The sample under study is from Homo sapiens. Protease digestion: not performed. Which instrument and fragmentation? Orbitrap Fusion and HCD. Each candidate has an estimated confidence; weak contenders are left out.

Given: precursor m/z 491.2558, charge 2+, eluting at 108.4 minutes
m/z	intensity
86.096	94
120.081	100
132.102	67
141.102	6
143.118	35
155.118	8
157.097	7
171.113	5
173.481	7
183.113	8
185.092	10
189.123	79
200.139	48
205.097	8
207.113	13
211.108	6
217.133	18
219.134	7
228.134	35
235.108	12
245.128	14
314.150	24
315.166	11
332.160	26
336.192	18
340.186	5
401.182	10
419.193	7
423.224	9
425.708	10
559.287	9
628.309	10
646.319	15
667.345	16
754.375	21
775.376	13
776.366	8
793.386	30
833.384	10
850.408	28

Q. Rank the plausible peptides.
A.
1. NISPFSFGL, probability 99%

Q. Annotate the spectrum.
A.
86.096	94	immonium L/I
120.081	100	immonium F
132.102	67	y1+
141.102	6	?
143.118	35	?
155.118	8	?
157.097	7	internal-SP-CO
171.113	5	y2-H2O+
173.481	7	?
183.113	8	?
185.092	10	internal-SP
189.123	79	y2+
200.139	48	a2+
205.097	8	internal-FG
207.113	13	internal-FS-CO
211.108	6	b2-NH3+
217.133	18	internal-PF-CO
219.134	7	?
228.134	35	b2+
235.108	12	internal-FS
245.128	14	internal-PF
314.150	24	internal-SPF-H2O
315.166	11	b3+
332.160	26	internal-SPF
336.192	18	y3+
340.186	5	?
401.182	10	?
419.193	7	internal-SPFS
423.224	9	y4+
425.708	10	?
559.287	9	b5+
628.309	10	b6-H2O+
646.319	15	b6+
667.345	16	y6+
754.375	21	y7+
775.376	13	b7-H2O+
776.366	8	b7-NH3+
793.386	30	b7+
833.384	10	b8-NH3+
850.408	28	b8+

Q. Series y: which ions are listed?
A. y1, y2, y3, y4, y6 and y7.